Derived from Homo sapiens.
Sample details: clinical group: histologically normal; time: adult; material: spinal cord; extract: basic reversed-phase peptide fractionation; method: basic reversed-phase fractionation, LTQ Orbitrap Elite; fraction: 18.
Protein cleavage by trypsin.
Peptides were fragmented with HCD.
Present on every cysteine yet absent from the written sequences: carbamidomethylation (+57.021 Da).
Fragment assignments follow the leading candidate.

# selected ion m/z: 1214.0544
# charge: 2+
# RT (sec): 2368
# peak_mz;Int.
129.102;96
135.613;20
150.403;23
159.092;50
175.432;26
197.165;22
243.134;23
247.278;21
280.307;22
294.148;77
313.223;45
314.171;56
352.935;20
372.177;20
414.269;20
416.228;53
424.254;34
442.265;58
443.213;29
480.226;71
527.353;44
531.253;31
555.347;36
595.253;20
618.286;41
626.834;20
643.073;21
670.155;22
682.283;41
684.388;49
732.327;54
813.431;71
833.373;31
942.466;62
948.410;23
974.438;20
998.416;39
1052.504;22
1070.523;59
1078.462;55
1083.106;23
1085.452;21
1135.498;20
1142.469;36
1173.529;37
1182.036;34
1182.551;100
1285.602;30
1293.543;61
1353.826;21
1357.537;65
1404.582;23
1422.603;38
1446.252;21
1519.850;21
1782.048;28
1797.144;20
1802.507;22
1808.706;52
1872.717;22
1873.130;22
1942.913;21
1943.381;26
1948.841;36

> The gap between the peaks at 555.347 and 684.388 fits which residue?
Difference 129.041, in line with glutamate (E) (residue mass 129.043).

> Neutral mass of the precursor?
2426.094 Da, obtained as 2 × (m/z − 1.00728).

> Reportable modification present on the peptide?
Yes, it carries oxidation on M20.

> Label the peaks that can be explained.
y1-H2O+ = 129.102; immonium W = 159.092; y2+ = 294.148; b3+ = 313.223; int(IAE) = 314.171; int(ELE) = 372.177; a4+ = 414.269; y3-CH4SO+ = 416.228; b4-H2O+ = 424.254; b4+ = 442.265; int(AELE) = 443.213; y3+ = 480.226; a5+ = 527.353; y4-CH4SO+ = 531.253; b5+ = 555.347; y4+ = 595.253; y5-CH4SO+ = 618.286; y5+ = 682.283; b6+ = 684.388; y6-CH4SO+ = 732.327; b7+ = 813.431; y7-CH4SO+ = 833.373; b8+ = 942.466; b18++ = 974.438; y8+ = 998.416; b9+ = 1070.523; y9+ = 1085.452; y10+ = 1142.469; b11+ = 1285.602

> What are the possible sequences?
KIAELEEEQSQGSTTNSDWM[Oxidation]K
P(correct): 99%

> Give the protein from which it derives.
Microtubule-associated protein 1B (MAP1B, P46821), residues 327 to 347.

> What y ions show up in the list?
y2, y3, y4, y5, y8, y9 and y10.

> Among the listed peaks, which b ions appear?
b3, b4, b5, b6, b7, b8, b9, b11 and b18.